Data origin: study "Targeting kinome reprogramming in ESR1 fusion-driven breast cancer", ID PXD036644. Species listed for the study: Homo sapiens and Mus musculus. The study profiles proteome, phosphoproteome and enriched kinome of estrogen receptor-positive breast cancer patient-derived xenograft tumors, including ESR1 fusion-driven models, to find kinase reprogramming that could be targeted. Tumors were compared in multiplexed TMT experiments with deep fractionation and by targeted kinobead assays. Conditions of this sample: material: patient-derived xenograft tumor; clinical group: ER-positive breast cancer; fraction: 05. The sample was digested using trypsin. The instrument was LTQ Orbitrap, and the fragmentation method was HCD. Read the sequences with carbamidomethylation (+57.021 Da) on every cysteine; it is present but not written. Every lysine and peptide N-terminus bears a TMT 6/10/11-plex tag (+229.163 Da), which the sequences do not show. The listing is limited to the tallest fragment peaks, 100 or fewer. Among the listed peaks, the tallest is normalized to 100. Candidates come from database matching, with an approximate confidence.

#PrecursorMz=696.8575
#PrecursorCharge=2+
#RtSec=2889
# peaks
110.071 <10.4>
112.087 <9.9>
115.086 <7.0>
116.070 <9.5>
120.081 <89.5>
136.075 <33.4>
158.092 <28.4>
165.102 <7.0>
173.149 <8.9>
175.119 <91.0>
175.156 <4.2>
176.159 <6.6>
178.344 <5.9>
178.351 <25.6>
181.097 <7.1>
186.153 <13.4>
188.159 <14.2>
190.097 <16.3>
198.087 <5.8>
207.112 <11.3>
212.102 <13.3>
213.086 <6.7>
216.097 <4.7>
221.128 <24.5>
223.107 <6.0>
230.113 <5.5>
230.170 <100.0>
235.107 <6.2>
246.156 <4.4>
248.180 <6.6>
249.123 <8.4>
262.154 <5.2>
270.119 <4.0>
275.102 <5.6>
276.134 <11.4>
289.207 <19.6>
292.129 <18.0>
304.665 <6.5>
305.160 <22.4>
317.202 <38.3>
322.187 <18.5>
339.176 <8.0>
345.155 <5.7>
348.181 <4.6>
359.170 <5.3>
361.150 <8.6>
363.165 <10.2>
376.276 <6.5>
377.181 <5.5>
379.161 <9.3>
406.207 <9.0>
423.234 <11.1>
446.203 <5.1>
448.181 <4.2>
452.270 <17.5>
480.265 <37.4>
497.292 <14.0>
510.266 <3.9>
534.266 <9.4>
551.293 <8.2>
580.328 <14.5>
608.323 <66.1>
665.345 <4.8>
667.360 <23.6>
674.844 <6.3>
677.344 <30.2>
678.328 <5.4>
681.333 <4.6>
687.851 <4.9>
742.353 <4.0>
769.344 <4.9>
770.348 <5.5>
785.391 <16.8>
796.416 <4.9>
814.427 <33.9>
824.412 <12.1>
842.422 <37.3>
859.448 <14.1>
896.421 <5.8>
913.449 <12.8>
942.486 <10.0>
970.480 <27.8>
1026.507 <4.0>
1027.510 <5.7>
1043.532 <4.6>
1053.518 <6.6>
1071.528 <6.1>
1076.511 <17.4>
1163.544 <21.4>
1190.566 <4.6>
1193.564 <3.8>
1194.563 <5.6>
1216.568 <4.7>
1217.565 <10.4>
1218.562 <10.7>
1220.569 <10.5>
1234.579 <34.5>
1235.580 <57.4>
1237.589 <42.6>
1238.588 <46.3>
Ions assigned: imm. R-17 = 112.09, imm. F = 120.08, imm. Y = 136.08, y(1)-17 = 158.09, y(1) = 175.12, int. QS-18 = 198.09, int. SF-28 = 207.11, int. QT-18 = 212.10, int. QS = 216.10, int. TF-28 = 221.13, int. QT = 230.11, whole tag = 230.17, int. SF = 235.11, int. TF = 249.12, int. FQ = 276.13, a(1) = 289.21, int. YQ = 292.13, y(2)-17 = 305.16, b(1) = 317.20, y(2) = 322.19, int. QSF-18 = 345.16, int. FQT-18 = 359.17, int. YQS-18 = 361.15, int. QSF = 363.17, int. FQT = 377.18, int. YQS = 379.16, y(3)-17 = 406.21, y(3) = 423.23, a(2) = 452.27, b(2) = 480.27, y(4)-17 = 534.27, y(4) = 551.29, a(3) = 580.33, b(3) = 608.32, b(4)-18 = 677.34, b(4)-17 = 678.33, y(5)-17 = 681.33, precursor-18^2 = 687.85, y(6) = 785.39, a(5) = 814.43, b(5)-18 = 824.41, b(5) = 842.42, y(7)-17 = 896.42, y(7) = 913.45, a(6) = 942.49, b(6) = 970.48, a(7) = 1043.53, b(7)-18 = 1053.52, b(7) = 1071.53, y(8) = 1076.51
Possible identities:
* SYQSFQTFR: very strong, 99%
Chemical formula: C61[13C]4H94N15[15N]O18
Calculated mass: 1391.7037 Da
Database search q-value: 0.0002
Organism: Homo sapiens
Precursor neutral mass: 1391.700 Da